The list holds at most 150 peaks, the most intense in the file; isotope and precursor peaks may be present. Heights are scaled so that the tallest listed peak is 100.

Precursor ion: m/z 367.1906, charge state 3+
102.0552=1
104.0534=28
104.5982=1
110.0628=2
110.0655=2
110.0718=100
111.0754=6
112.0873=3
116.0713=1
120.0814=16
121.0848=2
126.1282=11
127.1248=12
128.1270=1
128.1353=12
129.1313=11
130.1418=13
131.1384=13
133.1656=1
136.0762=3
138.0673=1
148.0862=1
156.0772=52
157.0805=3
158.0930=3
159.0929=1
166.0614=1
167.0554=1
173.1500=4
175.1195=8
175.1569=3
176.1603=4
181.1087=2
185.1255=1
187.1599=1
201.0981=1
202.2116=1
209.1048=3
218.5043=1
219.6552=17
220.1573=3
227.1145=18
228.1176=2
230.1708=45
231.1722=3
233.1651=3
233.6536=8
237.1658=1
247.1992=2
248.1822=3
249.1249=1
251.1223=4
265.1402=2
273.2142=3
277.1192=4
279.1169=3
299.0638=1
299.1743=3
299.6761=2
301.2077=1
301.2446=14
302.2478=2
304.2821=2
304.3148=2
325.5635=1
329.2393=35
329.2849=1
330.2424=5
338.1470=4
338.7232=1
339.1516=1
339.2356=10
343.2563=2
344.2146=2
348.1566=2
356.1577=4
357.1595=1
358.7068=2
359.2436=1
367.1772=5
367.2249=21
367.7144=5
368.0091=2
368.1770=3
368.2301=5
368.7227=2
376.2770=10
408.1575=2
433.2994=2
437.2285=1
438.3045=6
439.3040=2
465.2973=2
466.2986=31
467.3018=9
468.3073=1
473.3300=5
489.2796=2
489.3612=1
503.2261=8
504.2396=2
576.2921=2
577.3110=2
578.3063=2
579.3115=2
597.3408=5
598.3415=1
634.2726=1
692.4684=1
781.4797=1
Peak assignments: {"156.0772": "y1 +H", "227.1145": "y2 +A", "356.1577": "y3 +E", "503.2261": "y4 +F", "634.2726": "y5 +M", "329.2393": "b1 +[+229.1629]-V", "466.2986": "b2 +H", "233.6536": "b2²⁺", "597.3408": "b3 +M", "299.1743": "b3²⁺", "437.2285": "b5²⁺ +FE", "138.0673": "y1-H2O", "209.1048": "y2-H2O", "338.1470": "y3-H2O", "301.2446": "a1", "438.3045": "a2", "249.1249": "internal FE-CO", "251.1223": "internal MF-CO", "277.1192": "internal FE", "279.1169": "internal MF", "348.1566": "internal FEA", "408.1575": "internal MFE", "102.0552": "imm(E)", "104.0534": "imm(M)", "110.0718": "imm(H)", "120.0814": "imm(F)", "230.1708": "whole tag", "126.1282": "reporter", "127.1248": "reporter", "128.1270": "reporter", "128.1353": "reporter", "129.1313": "reporter", "130.1418": "reporter", "131.1384": "reporter", "111.0754": "imm(H) 13C", "121.0848": "imm(F) 13C", "157.0805": "y1 13C", "228.1176": "y2 13C", "231.1722": "whole tag 13C", "299.6761": "b3²⁺ 13C", "302.2478": "a1 13C", "330.2424": "b1 13C", "339.1516": "y3-H2O 13C", "357.1595": "y3 13C", "439.3040": "a2 13C", "467.3018": "b2 13C", "468.3073": "b2 13C2", "598.3415": "b3 13C"}
Peptide call: [+229.1629]-VHMFEAH - secure
PTMs: a TMT 6/10/11-plex tag on the N-terminus
Elemental formula: C47[13C]4H75N12[15N]O12S
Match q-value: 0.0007
Protein match: Coatomer subunit beta' (Copb2, O35142)
Location: 92-98
Specificity: one end was not made by the enzyme
Residues the ladder does not order: none

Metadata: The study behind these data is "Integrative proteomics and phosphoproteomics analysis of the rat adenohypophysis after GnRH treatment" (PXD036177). Sampled organism(s): Rattus norvegicus. Experimental condition: material: adenohypophysis; multiplexed conditions: negative control and GnRH (gonadorelin) treated. The enzyme used for digestion was trypsin. The measurements used Q Exactive HF as the mass spectrometer and HCD for fragmentation.